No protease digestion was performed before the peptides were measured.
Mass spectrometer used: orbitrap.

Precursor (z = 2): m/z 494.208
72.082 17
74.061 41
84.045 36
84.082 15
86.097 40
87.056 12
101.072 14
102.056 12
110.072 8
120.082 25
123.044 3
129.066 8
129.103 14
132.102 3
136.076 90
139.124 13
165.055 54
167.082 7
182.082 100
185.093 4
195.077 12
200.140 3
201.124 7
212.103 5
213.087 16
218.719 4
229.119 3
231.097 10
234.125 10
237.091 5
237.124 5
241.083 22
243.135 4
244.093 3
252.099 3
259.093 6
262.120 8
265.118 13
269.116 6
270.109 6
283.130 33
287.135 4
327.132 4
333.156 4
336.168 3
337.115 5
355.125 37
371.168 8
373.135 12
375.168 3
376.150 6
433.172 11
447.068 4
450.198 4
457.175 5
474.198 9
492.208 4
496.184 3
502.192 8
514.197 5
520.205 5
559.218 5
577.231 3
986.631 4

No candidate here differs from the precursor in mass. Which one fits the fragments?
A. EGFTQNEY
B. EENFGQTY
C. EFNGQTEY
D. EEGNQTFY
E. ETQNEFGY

Answer: B
The counts of b and y ions that match are 1 for A, 6 for B, 1 for C, 2 for D and 2 for E.

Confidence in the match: near certain, 99%
Peak annotations:
| m/z | ion |
|---|---|
| 74.061 | imm(T) |
| 84.045 | imm(E-H2O) |
| 87.056 | imm(N) |
| 101.072 | imm(Q) |
| 102.056 | a1 |
| 120.082 | imm(F) |
| 136.076 | imm(Y) |
| 182.082 | y1 |
| 231.097 | a2 |
| 234.125 | NF-CO internal |
| 241.083 | b2-H2O |
| 244.093 | EN internal |
| 259.093 | b2 |
| 262.120 | NF internal |
| 265.118 | y2-H2O |
| 283.130 | y2 |
| 287.135 | GQT internal |
| 333.156 | FGQ internal |
| 355.125 | b3-H2O |
| 373.135 | b3 |
| 450.198 | y4-H2O |
| 492.208 | a4 |
| 502.192 | b4-H2O |
| 520.205 | b4 |
| 559.218 | b5-H2O |
| 577.231 | b5 |